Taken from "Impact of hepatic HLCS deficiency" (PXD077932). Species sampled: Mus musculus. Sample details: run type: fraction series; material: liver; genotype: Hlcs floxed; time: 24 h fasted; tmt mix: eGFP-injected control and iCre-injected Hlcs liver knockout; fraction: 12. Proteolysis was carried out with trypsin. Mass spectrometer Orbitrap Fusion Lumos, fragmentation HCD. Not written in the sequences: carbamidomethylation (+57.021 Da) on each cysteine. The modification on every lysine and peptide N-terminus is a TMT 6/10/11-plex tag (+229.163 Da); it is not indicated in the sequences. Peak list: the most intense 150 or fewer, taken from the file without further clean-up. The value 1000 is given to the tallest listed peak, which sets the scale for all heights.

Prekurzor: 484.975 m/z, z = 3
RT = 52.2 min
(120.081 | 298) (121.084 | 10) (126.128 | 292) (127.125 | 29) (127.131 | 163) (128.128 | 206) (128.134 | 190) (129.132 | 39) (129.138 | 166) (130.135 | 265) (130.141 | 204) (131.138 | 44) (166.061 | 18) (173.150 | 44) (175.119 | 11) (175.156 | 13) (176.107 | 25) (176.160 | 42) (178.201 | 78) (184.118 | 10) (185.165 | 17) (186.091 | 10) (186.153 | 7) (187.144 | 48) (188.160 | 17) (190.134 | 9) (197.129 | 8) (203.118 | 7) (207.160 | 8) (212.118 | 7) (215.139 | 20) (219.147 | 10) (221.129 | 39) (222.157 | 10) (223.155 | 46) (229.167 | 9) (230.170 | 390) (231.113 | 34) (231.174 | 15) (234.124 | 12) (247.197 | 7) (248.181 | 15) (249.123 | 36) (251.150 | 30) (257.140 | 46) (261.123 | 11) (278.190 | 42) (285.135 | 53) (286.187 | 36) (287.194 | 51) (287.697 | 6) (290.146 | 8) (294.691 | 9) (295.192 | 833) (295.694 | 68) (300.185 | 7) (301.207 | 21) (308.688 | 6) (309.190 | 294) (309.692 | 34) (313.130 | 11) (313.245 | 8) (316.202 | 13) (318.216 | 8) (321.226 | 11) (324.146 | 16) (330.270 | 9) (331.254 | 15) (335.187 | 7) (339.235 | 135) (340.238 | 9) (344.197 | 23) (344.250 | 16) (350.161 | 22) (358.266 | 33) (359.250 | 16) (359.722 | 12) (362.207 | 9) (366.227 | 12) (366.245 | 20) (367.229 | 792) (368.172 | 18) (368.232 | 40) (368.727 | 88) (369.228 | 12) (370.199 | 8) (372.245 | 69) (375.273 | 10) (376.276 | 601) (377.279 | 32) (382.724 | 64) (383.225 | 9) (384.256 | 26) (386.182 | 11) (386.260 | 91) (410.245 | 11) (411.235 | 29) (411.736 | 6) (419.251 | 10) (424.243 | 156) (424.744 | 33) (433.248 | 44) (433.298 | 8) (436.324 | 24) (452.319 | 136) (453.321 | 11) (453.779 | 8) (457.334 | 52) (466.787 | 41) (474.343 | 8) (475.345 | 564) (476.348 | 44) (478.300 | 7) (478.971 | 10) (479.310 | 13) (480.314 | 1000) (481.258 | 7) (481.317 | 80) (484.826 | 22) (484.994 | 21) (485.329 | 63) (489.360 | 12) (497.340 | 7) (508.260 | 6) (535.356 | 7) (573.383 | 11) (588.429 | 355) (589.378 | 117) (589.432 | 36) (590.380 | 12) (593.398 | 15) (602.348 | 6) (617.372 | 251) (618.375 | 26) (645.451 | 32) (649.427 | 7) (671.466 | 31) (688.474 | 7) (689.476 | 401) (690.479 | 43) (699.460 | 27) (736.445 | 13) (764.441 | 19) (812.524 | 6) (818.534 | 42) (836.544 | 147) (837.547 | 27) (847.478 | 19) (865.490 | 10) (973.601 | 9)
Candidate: HLHFTLVK
Posterior probability: 99%
PTMs: only the fixed ones; Elemental formula: C64[13C]8H115N15[15N]2O14; Calculated mass: 1451.9018 Da; Intensity explained: 78%; Backbone bonds with an ion: 7 of 7; Order taken from the database: none
Interpreted peaks:
120.08 → imm. F
121.08 → imm. F iso1
126.13 → tag reporter
127.13 → tag reporter
127.13 → tag reporter
128.13 → tag reporter
128.13 → tag reporter
129.13 → tag reporter
129.14 → tag reporter
130.14 → tag reporter
130.14 → tag reporter
131.14 → tag reporter
184.12 → b1++
187.14 → int TL-CO
197.13 → int TL-H2O
215.14 → int TL
221.13 → int FT-CO
223.16 → int LH-CO
230.17 → whole tag
231.11 → int FT-H2O
231.17 → whole tag iso1
249.12 → int FT
251.15 → int LH
257.14 → int HF-CO
285.14 → int HF
300.19 → b3-H2O++
309.19 → b3++
309.69 → b3++ iso1
339.24 → a1
340.24 → a1 iso1
344.20 → int FTL-H2O
358.27 → y1-H2O
359.25 → y1-NH3
362.21 → int FTL
367.23 → b1
368.17 → int HFT-H2O
368.23 → b1 iso1
376.28 → y1
377.28 → y1 iso1
382.72 → b4++
383.23 → b4++ iso1
386.18 → int HFT
424.24 → b5-H2O++
424.74 → b5-H2O++ iso1
433.25 → b5++
452.32 → a2
453.32 → a2 iso1
457.33 → y2-H2O
475.35 → y2
476.35 → y2 iso1
478.30 → y6-H2O++
478.97 → prec-H2O+++
479.31 → prec-H2O+++ iso1
480.31 → b2
481.32 → b2 iso1
588.43 → y3
589.38 → a3
589.43 → y3 iso1
590.38 → a3 iso1
617.37 → b3
618.38 → b3 iso1
671.47 → y4-H2O
689.48 → y4
690.48 → y4 iso1
736.45 → a4
764.44 → b4
818.53 → y5-H2O
836.54 → y5
837.55 → y5 iso1
847.48 → b5-H2O
865.49 → b5
973.60 → y6